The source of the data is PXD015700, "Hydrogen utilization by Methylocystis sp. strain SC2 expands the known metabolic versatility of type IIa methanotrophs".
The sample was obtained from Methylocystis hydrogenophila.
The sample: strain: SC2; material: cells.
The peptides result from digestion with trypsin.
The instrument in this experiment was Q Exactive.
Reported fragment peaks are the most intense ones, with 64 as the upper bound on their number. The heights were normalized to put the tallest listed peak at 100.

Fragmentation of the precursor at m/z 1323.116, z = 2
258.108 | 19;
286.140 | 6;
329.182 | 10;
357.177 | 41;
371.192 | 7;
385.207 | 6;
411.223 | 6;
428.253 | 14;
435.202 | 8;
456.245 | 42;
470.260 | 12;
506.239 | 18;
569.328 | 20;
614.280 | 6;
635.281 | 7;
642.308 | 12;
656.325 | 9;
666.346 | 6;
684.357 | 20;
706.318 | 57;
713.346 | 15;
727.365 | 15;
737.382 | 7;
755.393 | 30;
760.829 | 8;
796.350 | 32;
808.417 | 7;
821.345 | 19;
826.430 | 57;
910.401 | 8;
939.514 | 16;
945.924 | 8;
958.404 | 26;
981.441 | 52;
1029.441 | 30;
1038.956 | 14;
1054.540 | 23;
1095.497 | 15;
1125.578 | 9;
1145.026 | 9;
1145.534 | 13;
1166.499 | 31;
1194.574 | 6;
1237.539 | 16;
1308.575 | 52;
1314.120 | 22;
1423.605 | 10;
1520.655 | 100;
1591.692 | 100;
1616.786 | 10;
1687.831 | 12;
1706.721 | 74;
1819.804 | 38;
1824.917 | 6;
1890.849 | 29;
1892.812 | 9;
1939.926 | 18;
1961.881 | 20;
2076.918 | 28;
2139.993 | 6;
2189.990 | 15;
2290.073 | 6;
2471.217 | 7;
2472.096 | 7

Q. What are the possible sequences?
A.
  AGEVVIDAAIDAPDAAHAHDAEAMER (prob. 99%)

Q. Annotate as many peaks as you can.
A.
435.202 → y3 +MER
506.239 → y4 +A
635.281 → y5 +E
706.318 → y6 +A
821.345 → y7 +D
958.404 → y8 +H
1029.441 → y9 +A
1166.499 → y10 +H
1237.539 → y11 +A
1308.575 → y12 +A
1423.605 → y13 +D
1520.655 → y14 +P
760.829 → y14++
1591.692 → y15 +A
796.350 → y15++
1706.721 → y16 +D
1819.804 → y17 +I
910.401 → y17++
1890.849 → y18 +A
945.924 → y18++
1961.881 → y19 +A
981.441 → y19++
2076.918 → y20 +D
1038.956 → y20++
2189.990 → y21 +I
1095.497 → y21++
1145.026 → y22++ +V
1194.574 → y23++ +V
258.108 → b3 +AGE
357.177 → b4 +V
456.245 → b5 +V
569.328 → b6 +I
684.357 → b7 +D
755.393 → b8 +A
826.430 → b9 +A
939.514 → b10 +I
1054.540 → b11 +D
1125.578 → b12 +A
1616.786 → b17
1687.831 → b18 +A
1939.926 → b20 +HD
2139.993 → b22 +AE
666.346 → b7-H2O
737.382 → b8-H2O
808.417 → b9-H2O
329.182 → a4
428.253 → a5
1314.120 → parent-H2O++
286.140 → internal GEV
371.192 → internal IDAA
385.207 → internal GEVV
1145.534 → y22++ isotope